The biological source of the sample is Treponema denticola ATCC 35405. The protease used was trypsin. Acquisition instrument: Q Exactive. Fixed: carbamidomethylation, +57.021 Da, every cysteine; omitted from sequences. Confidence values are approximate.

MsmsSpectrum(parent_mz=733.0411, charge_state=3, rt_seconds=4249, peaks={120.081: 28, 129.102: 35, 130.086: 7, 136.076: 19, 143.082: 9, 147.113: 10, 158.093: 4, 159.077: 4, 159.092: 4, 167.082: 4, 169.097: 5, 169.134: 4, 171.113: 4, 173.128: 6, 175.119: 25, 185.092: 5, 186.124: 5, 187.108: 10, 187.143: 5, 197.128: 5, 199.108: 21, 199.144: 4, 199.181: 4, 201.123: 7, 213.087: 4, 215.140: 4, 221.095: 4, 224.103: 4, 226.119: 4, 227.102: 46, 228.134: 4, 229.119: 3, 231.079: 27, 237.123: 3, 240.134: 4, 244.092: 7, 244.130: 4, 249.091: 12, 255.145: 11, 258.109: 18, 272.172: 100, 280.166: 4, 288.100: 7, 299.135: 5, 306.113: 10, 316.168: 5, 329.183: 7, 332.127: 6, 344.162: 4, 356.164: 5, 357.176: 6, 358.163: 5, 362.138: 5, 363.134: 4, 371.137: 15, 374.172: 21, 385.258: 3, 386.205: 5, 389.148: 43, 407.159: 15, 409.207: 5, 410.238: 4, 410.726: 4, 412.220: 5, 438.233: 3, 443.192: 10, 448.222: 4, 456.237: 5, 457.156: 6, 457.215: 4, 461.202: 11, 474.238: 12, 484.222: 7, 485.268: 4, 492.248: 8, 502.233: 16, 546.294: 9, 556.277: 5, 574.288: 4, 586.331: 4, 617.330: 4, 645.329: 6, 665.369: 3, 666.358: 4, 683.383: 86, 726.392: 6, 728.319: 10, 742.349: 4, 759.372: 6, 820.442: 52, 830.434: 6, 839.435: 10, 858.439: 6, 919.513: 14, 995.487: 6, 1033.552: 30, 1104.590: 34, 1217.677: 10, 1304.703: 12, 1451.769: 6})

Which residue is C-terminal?
It is arginine (R).

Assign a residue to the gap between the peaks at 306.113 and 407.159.
The gap is 101.046, which matches threonine (T), residue mass 101.048.

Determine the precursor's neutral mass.
2196.101 Da, calculated as (m/z − 1.00728) × 3.

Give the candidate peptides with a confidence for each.
GTM(+15.99)TIPEFSLANVHPSNLPR - 0.99

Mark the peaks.
imm. F (120.08), y1-NH3 (158.09), b2 (159.08), int. PS-H2O (167.08), int. SL-CO (173.13), y1 (175.12), int. PS (185.09), int. TI-CO (187.14), int. TI-H2O (197.13), int. PE-CO (199.11), int. SL (201.12), int. TI (215.14), int. TM(+15.99)-CO (221.10), int. PE (227.10), int. NL (228.13), int. TM(+15.99)-H2O (231.08), int. TM(+15.99) (249.09), y2-NH3 (255.15), y2 (272.17), b3-H2O (288.10), int. PSN (299.14), b3 (306.11), int. PEF-H2O (356.16), int. PEF (374.17), y3 (385.26), int. SLAN (386.21), b4-H2O (389.15), b4 (407.16), y7++ (410.73), int. PSNL (412.22), int. PEFS (461.20), b5-H2O (502.23), int. PEFSL (574.29), y5 (586.33), y6-H2O (665.37), y6-NH3 (666.36), y6 (683.38), y13++ (726.39), y7 (820.44), y15-H2O++ (830.43), y15++ (839.44), y8 (919.51), y9 (1033.55), y10 (1104.59), y11 (1217.68), y12 (1304.70), y13 (1451.77)

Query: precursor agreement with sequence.
The computed m/z is 733.0405; the error is therefore +0.8 ppm.